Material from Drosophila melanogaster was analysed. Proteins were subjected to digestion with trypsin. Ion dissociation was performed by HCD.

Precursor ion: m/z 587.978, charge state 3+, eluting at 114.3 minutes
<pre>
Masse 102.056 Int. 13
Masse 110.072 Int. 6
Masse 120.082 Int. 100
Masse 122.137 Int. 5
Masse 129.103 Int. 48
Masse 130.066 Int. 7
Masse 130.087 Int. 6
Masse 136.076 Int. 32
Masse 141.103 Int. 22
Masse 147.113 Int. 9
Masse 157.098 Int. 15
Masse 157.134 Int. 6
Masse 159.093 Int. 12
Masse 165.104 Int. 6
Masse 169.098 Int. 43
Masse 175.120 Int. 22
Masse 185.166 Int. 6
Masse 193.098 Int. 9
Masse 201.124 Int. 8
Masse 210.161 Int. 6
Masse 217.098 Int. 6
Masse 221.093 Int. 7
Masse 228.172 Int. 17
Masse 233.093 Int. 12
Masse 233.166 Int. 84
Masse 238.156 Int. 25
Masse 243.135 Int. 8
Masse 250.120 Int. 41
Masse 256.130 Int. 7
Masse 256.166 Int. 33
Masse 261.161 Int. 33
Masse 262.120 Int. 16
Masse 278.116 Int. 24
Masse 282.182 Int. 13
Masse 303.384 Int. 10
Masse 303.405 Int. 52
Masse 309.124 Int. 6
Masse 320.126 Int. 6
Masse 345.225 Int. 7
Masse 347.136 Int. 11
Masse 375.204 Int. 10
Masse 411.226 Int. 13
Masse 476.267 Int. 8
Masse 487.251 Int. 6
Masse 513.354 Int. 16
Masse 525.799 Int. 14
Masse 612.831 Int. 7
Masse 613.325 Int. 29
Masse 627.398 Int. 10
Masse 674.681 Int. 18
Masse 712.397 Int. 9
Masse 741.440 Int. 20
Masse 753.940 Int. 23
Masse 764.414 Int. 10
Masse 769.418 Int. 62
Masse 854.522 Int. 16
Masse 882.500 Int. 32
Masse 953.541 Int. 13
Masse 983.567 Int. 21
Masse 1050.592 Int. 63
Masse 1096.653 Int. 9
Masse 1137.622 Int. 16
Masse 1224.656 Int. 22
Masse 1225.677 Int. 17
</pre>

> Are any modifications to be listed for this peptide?
No modification to report.

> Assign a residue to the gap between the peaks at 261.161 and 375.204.
Spacing 114.043 -> asparagine (N), residue mass 114.043.

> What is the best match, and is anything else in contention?
* LFNYSSPALGVHMGLR | 0.99

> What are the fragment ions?
H immonium at 110.072, F immonium at 120.082, internal-GV-CO at 129.103, Y immonium at 136.076, internal-PA-CO at 141.103, internal-GV at 157.098, internal-PA at 169.098, y1+ at 175.120, a2+ at 233.166, internal-NY-CO at 250.120, internal-SPA at 256.130, b2+ at 261.161, internal-FN at 262.120, internal-NY at 278.116, internal-PAL at 282.182, y3+ at 345.225, b3+ at 375.204, y4+ at 476.267, y10++ at 525.799, y12++ at 612.831, y5+ at 613.325, y6+ at 712.397, y7+ at 769.418, y8+ at 882.500, y9+ at 953.541, y10+ at 1050.592, y11+ at 1137.622, y12+ at 1224.656

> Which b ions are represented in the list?
b2 and b3.

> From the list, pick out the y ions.
y1, y3, y4, y5, y6, y7, y8, y9, y10, y11 and y12.

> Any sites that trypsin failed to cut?
Count: 0.

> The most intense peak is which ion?
The peak at m/z 120.082 is assigned to F immonium, which represents the immonium ion of phenylalanine.